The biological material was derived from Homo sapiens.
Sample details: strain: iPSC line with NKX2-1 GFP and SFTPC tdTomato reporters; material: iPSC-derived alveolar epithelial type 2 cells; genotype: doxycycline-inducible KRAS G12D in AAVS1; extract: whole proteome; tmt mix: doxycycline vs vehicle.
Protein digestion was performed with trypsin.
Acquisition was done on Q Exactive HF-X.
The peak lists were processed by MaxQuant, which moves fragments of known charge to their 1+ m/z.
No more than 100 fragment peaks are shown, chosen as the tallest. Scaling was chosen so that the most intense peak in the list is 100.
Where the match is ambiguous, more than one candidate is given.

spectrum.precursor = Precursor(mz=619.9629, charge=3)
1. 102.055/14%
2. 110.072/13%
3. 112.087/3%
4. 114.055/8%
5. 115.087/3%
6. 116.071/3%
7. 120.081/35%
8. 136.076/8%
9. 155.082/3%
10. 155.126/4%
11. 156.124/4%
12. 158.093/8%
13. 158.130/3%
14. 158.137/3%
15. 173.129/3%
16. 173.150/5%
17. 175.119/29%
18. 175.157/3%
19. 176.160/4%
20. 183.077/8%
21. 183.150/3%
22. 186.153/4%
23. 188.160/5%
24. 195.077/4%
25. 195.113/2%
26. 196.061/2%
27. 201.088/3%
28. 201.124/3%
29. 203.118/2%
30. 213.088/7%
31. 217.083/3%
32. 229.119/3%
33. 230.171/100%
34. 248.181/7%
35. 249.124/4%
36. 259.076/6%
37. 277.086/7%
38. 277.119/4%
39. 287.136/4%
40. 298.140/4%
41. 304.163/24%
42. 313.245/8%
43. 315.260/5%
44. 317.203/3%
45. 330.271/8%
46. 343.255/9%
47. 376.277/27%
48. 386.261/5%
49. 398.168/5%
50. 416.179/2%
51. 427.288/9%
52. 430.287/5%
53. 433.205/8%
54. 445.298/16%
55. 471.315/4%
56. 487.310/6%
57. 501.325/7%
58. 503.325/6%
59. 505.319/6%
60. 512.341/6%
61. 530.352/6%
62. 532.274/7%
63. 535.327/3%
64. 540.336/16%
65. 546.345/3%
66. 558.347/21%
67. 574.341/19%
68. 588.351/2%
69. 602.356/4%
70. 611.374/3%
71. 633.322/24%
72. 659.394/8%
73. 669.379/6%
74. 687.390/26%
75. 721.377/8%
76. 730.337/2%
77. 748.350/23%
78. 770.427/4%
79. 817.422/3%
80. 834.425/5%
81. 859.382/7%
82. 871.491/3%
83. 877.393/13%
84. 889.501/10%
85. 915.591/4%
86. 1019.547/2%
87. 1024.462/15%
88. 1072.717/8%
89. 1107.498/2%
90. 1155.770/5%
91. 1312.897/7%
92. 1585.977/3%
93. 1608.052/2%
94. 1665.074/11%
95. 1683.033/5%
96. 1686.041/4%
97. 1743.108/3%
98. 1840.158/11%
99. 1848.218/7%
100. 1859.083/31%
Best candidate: [Acetyl]-ASK[TMT6plex]EM[Oxidation]FEDTVEER
Reliability: near certain, 99%
PTMs: acetylation on the N-terminus, a TMT 6/10/11-plex tag on K3 and oxidation on M5
Formula: C75[13C]4H125N18[15N]O30S
Bond coverage: 12 of 12
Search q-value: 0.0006
Protein match: Histone-binding protein RBBP7 (RBBP7, Q16576)
Location: 2-14
Measured neutral mass: 1856.867 Da
Residues whose order the peaks leave open: none
Peak labels: immonium E at 102.055, immonium R-NH3 at 112.087, b1 at 114.055, immonium F at 120.081, y1-NH3 at 158.093, y1 at 175.119, b2-H2O at 183.077, b2 at 201.088, tag ion at 230.171, y2-NH3 at 287.136, y2 at 304.163, y3-NH3 at 416.179, y3 at 433.205, a3 at 530.352, y4 at 532.274, b3-H2O at 540.336, b3 at 558.347, internal-SK[TMT6plex]E at 574.341, y5 at 633.322, a4 at 659.394, b4-H2O at 669.379, b4 at 687.390, internal-SK[TMT6plex]EM[Oxidation] at 721.377, y6-H2O at 730.337, y6 at 748.350, b5-CH4SO at 770.427, b5 at 834.425, y7-H2O at 859.382, y7 at 877.393, y8 at 1024.462, y9-CH4SO at 1107.498